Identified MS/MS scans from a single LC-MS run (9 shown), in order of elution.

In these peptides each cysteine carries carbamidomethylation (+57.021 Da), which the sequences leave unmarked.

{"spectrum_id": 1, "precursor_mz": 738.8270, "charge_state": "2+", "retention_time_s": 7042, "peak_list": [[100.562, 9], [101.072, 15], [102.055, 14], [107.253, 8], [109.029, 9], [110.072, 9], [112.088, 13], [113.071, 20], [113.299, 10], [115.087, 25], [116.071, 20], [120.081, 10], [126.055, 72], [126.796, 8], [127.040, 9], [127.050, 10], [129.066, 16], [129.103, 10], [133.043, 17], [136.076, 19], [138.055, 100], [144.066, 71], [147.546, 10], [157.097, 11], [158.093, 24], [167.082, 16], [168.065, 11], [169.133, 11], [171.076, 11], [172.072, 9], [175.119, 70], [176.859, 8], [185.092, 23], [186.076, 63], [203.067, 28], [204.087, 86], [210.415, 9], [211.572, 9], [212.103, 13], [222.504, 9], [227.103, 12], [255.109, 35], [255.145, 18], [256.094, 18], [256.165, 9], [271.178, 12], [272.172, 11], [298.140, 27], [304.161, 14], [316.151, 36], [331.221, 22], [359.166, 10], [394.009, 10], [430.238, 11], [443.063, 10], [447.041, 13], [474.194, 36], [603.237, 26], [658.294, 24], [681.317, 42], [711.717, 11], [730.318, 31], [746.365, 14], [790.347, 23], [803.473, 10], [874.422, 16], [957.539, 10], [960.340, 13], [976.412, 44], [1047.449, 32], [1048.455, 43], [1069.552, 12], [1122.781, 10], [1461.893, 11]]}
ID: DRSDEQNCPSLR
How sure: very strong
Could also be: -
Stretches of unproven order: R2-S3, N7-L11
Interpreted peaks: immonium Q 101.072, immonium E 102.055, immonium R-NH3 112.088, immonium C(cam) 133.043, y1-NH3 158.093, y1 175.119, b2-NH3 255.109, y2-NH3 271.178, b3 359.166, b4 474.194, b5 603.237, y11 2+ 681.317, p-NH3 2+ 730.318, y6 746.365, y7 874.422

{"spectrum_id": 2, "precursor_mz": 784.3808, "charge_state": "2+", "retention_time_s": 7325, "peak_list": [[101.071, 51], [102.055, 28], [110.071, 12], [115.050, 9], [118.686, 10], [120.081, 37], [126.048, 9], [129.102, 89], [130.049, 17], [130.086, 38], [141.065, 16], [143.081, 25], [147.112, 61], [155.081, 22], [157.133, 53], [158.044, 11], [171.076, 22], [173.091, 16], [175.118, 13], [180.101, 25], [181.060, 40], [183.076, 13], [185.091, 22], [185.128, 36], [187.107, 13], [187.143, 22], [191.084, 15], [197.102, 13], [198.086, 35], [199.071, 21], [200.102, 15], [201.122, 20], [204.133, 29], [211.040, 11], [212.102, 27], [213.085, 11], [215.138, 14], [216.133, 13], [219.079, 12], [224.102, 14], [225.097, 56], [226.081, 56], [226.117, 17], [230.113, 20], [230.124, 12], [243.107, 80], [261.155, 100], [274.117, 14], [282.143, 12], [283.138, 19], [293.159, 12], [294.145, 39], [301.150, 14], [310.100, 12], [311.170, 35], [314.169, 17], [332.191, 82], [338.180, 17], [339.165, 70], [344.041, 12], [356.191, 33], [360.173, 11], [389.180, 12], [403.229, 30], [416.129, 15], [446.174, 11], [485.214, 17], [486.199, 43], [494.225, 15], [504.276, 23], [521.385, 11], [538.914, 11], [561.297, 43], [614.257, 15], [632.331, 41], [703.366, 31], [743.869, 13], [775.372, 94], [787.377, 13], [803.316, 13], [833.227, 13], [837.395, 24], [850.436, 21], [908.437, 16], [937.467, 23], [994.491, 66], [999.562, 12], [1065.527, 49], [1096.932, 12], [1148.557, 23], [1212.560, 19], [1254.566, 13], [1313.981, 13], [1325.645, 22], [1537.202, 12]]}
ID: QNLM(ox)AGSFAAGTAAGGK
How sure: very strong
Could also be: -
Stretches of unproven order: Q1-N2
Interpreted peaks: a1 101.071, internal-GG 115.050, immonium F 120.081, y1-H2O 129.102, y1-NH3 130.086, internal-AA 143.081, y1 147.112, internal-TA-H2O 155.081, internal-TA 173.091, y2-NH3 187.107, internal-M(ox)A-CO 191.084, internal-AAG 200.102, y2 204.133, internal-AGT-H2O 212.102, internal-M(ox)A 219.079, b2-H2O 225.097, b2-NH3 226.081, internal-AGT 230.113, b2 243.107, y3 261.155, internal-AAGT 301.150, y4 332.191, b3-H2O 338.180, b3-NH3 339.165, b3 356.191, internal-LM(ox)AG 389.180, y5 403.229, b4-H2O 485.214, b4-NH3 486.199, y6 504.276, y7 561.297, b6-NH3 614.257, y8 632.331, y9 703.366, p-H2O 2+ 775.372, y10 850.436, y11 937.467, y12 994.491, y13 1065.527, y14-CH4SO 1148.557, y14 1212.560, y15 1325.645

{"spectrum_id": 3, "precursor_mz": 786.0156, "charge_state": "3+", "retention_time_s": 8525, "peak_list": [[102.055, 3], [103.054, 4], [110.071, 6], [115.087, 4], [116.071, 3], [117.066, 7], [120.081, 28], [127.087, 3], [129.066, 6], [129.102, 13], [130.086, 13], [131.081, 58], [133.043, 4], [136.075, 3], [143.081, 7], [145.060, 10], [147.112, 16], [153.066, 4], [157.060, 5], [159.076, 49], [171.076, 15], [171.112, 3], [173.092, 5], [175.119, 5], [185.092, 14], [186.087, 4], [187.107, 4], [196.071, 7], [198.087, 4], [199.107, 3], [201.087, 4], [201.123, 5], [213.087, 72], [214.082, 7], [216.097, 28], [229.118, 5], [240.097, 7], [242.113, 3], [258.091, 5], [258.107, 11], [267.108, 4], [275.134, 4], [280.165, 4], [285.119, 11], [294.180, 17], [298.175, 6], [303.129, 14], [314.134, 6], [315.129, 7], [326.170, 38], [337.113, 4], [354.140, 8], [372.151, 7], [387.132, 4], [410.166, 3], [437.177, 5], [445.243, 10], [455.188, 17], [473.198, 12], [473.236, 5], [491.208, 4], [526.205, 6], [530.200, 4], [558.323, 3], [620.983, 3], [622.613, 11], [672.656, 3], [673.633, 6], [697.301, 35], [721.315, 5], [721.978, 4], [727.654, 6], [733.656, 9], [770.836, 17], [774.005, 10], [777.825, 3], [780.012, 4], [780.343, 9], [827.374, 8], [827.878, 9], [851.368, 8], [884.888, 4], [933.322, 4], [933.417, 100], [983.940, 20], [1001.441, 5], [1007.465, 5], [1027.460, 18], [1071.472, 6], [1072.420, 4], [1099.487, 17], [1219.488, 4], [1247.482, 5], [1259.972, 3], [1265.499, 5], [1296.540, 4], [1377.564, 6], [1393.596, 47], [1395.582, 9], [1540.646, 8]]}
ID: SAGSSTPDLFPCERPGCGGEFK
How sure: very strong
Could also be: -
Stretches of unproven order: S1-A2, C12-E13, P15-G16, C17-E20
Interpreted peaks: immonium E 102.055, internal-GS-CO 117.066, immonium F 120.081, internal-AG 129.066, y1-H2O 129.102, y1-NH3 130.086, a2 131.081, immonium C(cam) 133.043, internal-GS 145.060, y1 147.112, b2 159.076, internal-TP-CO 171.112, internal-PD-CO 185.092, b3-H2O 198.087, internal-TP 199.107, internal-DL-CO 201.123, internal-PD 213.087, b3 216.097, internal-DL 229.118, internal-PC 258.091, a4 275.134, b4-H2O 285.119, y2 294.180, b4 303.129, internal-TPD 314.134, internal-PDL 326.170, b5-H2O 372.151, internal-PCE 387.132, b6-H2O 473.198, internal-PDLF 473.236, b6 491.208, y6 697.301, y13 2+ 770.836, p-H2O 3+ 780.012, p-NH3 3+ 780.343, y14 2+ 827.374, y14 2+ isotope 827.878, y8 851.368, y15 2+ 884.888, y16 2+ 933.417, y17 2+ 983.940, y9 1007.465, y18 2+ 1027.460, y20 2+ 1099.487, y11 1296.540, y12 1393.596

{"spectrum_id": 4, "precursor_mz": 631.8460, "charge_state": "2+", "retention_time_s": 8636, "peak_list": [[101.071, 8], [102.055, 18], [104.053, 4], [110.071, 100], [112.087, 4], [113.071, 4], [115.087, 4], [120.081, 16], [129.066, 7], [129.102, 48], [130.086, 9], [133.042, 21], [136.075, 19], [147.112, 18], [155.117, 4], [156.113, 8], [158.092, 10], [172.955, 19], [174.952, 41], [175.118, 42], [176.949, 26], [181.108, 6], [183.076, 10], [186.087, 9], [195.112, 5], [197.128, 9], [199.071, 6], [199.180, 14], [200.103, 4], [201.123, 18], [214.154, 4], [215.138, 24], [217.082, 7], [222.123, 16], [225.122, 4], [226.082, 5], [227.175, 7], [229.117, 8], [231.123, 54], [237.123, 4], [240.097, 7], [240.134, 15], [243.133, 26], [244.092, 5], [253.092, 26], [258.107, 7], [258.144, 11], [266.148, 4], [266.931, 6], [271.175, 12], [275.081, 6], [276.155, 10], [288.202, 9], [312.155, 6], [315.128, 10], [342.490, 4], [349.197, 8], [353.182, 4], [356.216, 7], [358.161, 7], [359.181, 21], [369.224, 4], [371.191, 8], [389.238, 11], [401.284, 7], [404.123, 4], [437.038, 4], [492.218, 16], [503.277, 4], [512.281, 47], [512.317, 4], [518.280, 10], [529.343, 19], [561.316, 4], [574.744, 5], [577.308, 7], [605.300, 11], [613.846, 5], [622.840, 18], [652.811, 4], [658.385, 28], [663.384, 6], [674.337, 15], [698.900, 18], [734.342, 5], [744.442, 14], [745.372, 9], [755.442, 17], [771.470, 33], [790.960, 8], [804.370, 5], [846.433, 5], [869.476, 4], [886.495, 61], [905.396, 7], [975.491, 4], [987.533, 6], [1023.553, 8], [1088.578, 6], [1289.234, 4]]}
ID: (pyro)-QKHDIEQILR
How sure: very strong
Could also be: -
Stretches of unproven order: Q1-K2
Interpreted peaks: immonium Q 101.071, immonium E 102.055, immonium H 110.071, immonium R-NH3 112.087, y1-NH3 158.092, y1 175.118, b2-H2O 222.123, b2 240.134, y2-NH3 271.175, y2 288.202, a3 349.197, internal-IEQ-H2O 353.182, internal-DIE 358.161, b3-H2O 359.181, internal-IEQ 371.191, y3 401.284, b4 492.218, y8-H2O 2+ 503.277, y8 2+ 512.281, y4-NH3 512.317, y4 529.343, a5 577.308, b5 605.300, p-H2O 2+ 622.840, y5 658.385, b6 734.342, y6 771.470, y7-NH3 869.476, y7 886.495, b8 975.491, y8 1023.553, b9 1088.578

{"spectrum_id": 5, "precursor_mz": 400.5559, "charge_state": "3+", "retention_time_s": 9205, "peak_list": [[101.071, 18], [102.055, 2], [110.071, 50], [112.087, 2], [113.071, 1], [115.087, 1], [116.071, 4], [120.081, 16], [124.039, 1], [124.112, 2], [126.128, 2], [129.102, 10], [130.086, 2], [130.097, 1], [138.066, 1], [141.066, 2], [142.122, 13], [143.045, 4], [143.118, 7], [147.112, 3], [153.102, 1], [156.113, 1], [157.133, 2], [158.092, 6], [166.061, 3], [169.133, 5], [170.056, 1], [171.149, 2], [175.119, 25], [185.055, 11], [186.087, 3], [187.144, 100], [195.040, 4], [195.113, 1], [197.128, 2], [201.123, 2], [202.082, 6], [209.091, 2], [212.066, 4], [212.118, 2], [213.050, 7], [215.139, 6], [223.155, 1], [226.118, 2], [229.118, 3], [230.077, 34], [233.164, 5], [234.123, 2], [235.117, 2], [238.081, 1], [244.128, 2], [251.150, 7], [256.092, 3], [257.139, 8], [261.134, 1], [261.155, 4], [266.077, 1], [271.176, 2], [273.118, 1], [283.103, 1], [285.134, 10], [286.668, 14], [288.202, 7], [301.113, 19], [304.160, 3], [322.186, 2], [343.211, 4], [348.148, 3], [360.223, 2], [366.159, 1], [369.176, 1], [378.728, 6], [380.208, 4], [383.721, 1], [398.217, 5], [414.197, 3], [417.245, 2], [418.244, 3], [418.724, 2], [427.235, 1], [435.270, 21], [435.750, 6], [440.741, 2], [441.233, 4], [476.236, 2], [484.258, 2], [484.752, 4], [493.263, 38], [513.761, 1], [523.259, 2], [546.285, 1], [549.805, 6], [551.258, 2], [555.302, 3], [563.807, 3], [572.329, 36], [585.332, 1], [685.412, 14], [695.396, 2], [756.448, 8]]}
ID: TIDNALHFIR
How sure: very strong
Could also be: -
Stretches of unproven order: none
Interpreted peaks: immonium H 110.071, immonium R-NH3 112.087, immonium F 120.081, y1-NH3 158.092, y1 175.119, internal-NA 186.087, a2 187.144, b2-H2O 197.128, internal-ID-CO 201.123, internal-DN-CO 202.082, b2 215.139, internal-LH-CO 223.155, internal-ID 229.118, internal-DN 230.077, internal-LH 251.150, internal-HF-CO 257.139, y2-NH3 271.176, internal-HF 285.134, y4 2+ 286.668, y2 288.202, internal-DNA 301.113, internal-ALH 322.186, y5 2+ 343.211, y6 2+ 378.728, internal-LHF 398.217, internal-IDNA 414.197, y3-NH3 418.244, y7-NH3 2+ 427.235, y3 435.270, y7 2+ 435.750, y8-H2O 2+ 484.258, y8-NH3 2+ 484.752, y8 2+ 493.263, y9 2+ 549.805, y4-NH3 555.302, y4 572.329, y5 685.412, y6 756.448

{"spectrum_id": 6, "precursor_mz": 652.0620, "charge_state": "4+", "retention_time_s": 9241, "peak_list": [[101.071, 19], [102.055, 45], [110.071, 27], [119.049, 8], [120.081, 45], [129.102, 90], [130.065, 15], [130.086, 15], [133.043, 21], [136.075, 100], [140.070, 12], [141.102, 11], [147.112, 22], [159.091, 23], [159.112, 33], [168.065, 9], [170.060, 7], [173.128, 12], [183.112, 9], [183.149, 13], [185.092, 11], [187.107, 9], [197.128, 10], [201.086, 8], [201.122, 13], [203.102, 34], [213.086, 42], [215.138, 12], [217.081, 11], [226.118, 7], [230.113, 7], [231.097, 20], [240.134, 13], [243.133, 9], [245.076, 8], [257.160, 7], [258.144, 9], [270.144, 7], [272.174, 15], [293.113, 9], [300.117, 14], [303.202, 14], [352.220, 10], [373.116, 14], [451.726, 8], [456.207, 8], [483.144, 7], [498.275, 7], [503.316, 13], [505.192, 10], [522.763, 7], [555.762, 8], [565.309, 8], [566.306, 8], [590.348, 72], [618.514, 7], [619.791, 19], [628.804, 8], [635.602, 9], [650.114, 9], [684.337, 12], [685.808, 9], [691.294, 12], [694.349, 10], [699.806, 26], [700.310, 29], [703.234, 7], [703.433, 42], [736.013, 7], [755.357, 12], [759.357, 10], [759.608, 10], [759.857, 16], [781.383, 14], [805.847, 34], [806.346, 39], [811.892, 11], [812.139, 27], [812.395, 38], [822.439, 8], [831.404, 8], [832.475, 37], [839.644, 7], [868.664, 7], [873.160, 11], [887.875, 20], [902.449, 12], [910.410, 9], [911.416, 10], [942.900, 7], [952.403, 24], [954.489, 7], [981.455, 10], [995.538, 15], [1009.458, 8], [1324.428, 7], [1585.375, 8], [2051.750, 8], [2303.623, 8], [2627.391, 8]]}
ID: WLKDDHDVTQCPDYEISSIGVK
How sure: very strong
Could also be: -
Stretches of unproven order: W1-D7, V8-T9, P12-D13, S18-I19, G20-V21
Interpreted peaks: immonium Q 101.071, immonium E 102.055, immonium H 110.071, y1-H2O 129.102, y1-NH3 130.086, immonium C(cam) 133.043, immonium Y 136.075, y1 147.112, immonium W 159.091, internal-SIG-H2O 240.134, internal-SIG 258.144, a2 272.174, y3 303.202, y7 2+ 352.220, internal-CPD 373.116, internal-DDHD 483.144, y9 2+ 498.275, y5 503.316, internal-PDYE 505.192, b9 2+ 555.762, y6 590.348, b10 2+ 619.791, b11-NH3 2+ 691.294, b11 2+ 699.806, b11 2+ isotope 700.310, y7 703.433, b13 2+ 805.847, b13 2+ isotope 806.346, y8 832.475, b7 910.410, b7 isotope 911.416, b15-H2O 2+ 942.900, y9 995.538

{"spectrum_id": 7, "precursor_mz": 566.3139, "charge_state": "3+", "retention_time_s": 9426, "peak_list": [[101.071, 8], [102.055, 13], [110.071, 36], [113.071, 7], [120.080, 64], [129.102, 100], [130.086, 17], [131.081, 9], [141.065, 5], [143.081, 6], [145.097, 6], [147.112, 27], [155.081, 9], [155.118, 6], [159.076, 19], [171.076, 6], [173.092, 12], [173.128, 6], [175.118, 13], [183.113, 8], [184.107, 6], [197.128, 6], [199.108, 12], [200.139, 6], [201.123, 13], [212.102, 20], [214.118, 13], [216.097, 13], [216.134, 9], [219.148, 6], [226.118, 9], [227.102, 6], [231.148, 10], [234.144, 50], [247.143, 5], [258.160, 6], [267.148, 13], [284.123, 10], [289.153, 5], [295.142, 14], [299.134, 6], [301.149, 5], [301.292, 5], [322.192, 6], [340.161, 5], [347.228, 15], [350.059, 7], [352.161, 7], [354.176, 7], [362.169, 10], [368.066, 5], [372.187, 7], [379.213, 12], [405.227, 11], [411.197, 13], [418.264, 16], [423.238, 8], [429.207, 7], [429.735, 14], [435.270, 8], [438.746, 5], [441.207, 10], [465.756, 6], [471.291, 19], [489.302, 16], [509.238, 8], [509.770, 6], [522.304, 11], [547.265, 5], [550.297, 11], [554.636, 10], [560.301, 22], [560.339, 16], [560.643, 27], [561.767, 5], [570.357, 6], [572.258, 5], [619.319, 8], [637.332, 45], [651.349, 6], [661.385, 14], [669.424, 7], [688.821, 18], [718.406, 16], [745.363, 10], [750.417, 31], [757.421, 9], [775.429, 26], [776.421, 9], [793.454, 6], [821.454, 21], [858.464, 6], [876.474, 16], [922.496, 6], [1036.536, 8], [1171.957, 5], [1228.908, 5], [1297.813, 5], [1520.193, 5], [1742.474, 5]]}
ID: KFFVDLATGGTAAAISK
How sure: very strong
Could also be: -
Stretches of unproven order: K1-F3
Interpreted peaks: immonium F 120.080, y1-H2O 129.102, y1-NH3 130.086, internal-TG-CO 131.081, internal-TG-H2O 141.065, internal-AA 143.081, internal-AT-CO 145.097, y1 147.112, internal-AT-H2O 155.081, internal-TG 159.076, internal-AT 173.092, y4-NH3 2+ 201.123, internal-AAA 214.118, internal-TGG 216.097, y2-H2O 216.134, internal-FV-CO 219.148, y2 234.144, internal-FV 247.143, b2-H2O 258.160, internal-FF-CO 267.148, internal-FF 295.142, internal-GTAA 301.149, y7-H2O 2+ 322.192, y3 347.228, internal-FVD 362.169, y9-H2O 2+ 379.213, b3-H2O 405.227, y4 418.264, b3 423.238, y10-H2O 2+ 429.735, y10 2+ 438.746, y5-H2O 471.291, y5 489.302, internal-FFVD 509.238, b10-H2O 2+ 509.770, b4 522.304, y6 560.339, b5-H2O 619.319, b5 637.332, y7 661.385, y8 718.406, b6 750.417, y9-H2O 757.421, y9 775.429, a7 793.454, b7 821.454, y10-H2O 858.464, y10 876.474, b8 922.496, b10 1036.536

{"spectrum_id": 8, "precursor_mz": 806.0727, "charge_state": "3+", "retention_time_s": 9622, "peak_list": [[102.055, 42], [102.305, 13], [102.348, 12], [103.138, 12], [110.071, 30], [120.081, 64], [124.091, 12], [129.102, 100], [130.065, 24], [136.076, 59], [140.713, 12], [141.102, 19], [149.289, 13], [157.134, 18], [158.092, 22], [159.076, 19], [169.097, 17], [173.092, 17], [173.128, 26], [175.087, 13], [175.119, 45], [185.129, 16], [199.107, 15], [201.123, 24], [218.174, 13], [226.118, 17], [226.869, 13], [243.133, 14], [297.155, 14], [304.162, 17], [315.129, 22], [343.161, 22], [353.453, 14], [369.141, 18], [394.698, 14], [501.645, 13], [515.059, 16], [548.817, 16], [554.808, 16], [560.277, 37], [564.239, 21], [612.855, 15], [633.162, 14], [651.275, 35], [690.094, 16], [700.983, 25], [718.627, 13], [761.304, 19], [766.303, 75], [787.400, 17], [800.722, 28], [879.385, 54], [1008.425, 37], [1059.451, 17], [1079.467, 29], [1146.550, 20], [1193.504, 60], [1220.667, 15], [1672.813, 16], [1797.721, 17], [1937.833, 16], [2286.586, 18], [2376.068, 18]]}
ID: ALKPAQESVSLVNAEIDSMEER
How sure: strong
Could also be: -
Stretches of unproven order: A1-L2, K3-V12, M19-E20
Interpreted peaks: immonium E 102.055, a2 157.134, y1-NH3 158.092, y1 175.119, b2 185.129, internal-PAQ 297.155, y2 304.162, internal-NAE 315.129, y4 564.239, y5 651.275, y6 766.303, y7 879.385, y8 1008.425, y9 1079.467, y10 1193.504

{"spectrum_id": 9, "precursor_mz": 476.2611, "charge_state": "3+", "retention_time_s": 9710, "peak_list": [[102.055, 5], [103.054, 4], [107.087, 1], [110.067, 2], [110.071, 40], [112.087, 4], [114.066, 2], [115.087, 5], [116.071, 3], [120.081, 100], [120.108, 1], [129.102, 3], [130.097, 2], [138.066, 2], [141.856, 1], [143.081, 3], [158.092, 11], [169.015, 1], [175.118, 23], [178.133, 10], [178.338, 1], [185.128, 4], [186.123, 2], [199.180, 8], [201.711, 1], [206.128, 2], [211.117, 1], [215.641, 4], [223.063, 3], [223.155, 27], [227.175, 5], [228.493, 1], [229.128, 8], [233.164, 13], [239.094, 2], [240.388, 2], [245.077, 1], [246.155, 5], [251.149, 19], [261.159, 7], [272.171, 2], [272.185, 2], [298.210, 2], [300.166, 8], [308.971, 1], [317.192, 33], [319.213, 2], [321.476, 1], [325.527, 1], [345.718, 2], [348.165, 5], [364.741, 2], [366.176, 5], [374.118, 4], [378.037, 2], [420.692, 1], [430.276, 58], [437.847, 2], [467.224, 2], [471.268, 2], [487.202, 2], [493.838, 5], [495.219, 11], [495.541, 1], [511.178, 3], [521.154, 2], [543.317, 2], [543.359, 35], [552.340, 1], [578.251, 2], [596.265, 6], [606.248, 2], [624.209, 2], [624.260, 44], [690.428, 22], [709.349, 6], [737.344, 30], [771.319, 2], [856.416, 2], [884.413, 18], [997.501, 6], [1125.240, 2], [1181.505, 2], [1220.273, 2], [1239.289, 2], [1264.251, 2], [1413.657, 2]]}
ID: HIDEEIFLIAAR
How sure: very strong
Could also be: -
Stretches of unproven order: H1-I2
Interpreted peaks: immonium E 102.055, immonium H 110.071, immonium R-NH3 112.087, internal-AA-CO 115.087, immonium F 120.081, internal-AA 143.081, y1-NH3 158.092, y1 175.118, internal-IA 185.128, internal-LI-CO 199.180, y4 2+ 215.641, a2 223.155, internal-LI 227.175, y2-NH3 229.128, internal-IF-CO 233.164, internal-DE 245.077, y2 246.155, b2 251.149, internal-IF 261.159, y5 2+ 272.185, internal-LIA 298.210, y3-NH3 300.166, y3 317.192, y6 2+ 345.718, b3-H2O 348.165, b3 366.176, internal-DEE 374.118, y4 430.276, a4 467.224, internal-IDEE 487.202, b4 495.219, y5 543.359, a5 596.265, b5-H2O 606.248, b5 624.260, y6 690.428, a6 709.349, b6 737.344, a7 856.416, b7 884.413, b8 997.501

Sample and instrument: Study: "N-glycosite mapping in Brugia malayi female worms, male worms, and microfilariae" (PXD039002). The analysed material came from Brugia malayi. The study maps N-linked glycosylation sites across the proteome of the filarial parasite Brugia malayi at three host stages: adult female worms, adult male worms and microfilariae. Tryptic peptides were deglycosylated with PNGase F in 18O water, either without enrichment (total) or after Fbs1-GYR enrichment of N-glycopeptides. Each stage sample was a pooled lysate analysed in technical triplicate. Enzyme: trypsin. Mass spectrometer: Q Exactive.